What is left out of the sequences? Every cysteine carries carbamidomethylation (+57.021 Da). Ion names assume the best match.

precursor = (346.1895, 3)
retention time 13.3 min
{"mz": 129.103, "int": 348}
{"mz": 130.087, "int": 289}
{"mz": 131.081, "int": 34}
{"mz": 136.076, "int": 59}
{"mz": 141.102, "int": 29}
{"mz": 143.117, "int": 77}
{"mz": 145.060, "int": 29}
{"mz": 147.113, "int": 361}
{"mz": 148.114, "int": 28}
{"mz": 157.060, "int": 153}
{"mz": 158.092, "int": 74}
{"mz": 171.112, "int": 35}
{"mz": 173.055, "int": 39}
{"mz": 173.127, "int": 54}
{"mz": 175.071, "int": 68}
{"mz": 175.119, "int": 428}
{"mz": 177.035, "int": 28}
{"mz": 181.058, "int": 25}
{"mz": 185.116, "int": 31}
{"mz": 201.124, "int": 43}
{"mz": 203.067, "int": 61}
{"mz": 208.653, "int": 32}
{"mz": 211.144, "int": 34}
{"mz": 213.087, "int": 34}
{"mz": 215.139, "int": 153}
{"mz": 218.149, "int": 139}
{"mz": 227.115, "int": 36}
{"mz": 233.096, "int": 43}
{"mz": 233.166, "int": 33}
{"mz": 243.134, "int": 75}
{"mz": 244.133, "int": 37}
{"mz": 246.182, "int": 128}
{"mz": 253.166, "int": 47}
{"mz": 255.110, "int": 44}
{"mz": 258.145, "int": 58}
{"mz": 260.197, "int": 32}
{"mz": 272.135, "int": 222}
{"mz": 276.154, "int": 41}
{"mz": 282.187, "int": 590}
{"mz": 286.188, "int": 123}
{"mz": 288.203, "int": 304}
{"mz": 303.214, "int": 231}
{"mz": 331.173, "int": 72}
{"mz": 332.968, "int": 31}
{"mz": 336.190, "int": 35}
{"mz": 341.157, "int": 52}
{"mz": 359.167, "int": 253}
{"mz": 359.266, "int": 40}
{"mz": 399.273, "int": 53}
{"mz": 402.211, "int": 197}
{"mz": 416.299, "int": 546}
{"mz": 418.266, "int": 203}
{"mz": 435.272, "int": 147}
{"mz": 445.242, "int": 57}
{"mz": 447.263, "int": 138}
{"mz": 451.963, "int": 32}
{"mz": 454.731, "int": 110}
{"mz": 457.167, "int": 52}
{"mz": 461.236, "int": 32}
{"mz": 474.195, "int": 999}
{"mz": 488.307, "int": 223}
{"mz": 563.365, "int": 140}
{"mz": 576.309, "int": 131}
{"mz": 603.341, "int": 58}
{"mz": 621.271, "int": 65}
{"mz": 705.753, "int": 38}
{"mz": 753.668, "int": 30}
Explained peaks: 147.11 -> y1; 303.21 -> y2; 416.30 -> y3; 208.65 -> y3 2+; 563.37 -> y4; 282.19 -> y4 2+; 272.14 -> b2; 359.17 -> b3; 474.20 -> b4; 129.10 -> y1-H2O; 130.09 -> y1-NH3; 286.19 -> y2-NH3; 399.27 -> y3-NH3; 255.11 -> b2-NH3; 341.16 -> b3-H2O; 457.17 -> b4-NH3; 331.17 -> a3; 175.07 -> internal DS-CO; 203.07 -> internal DS; 148.11 -> y1 isotope
Sequence: RDSDFIRK
Certainty: 99%
Modified residues: none; Molecular formula: C44H73N15O14; Precursor mass error: +0.5 ppm; Matched intensity: 54%; Bond coverage: 6 of 7; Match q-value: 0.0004; Protein: B box-type domain-containing protein (DDB_G0283255, Q54RD1); Residues: 481-488; Observed mass: 1035.547 Da

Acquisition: Sample species: Dictyostelium discoideum. Conditions of this sample: strain: AX3; genotype: wild type; treatment: immunoprecipitation with anti-O-Ser-fucose antibody; extract: anti-FOS immunoprecipitate. Digestion: trypsin. The measurements used Q Exactive Plus as the mass spectrometer and HCD for fragmentation.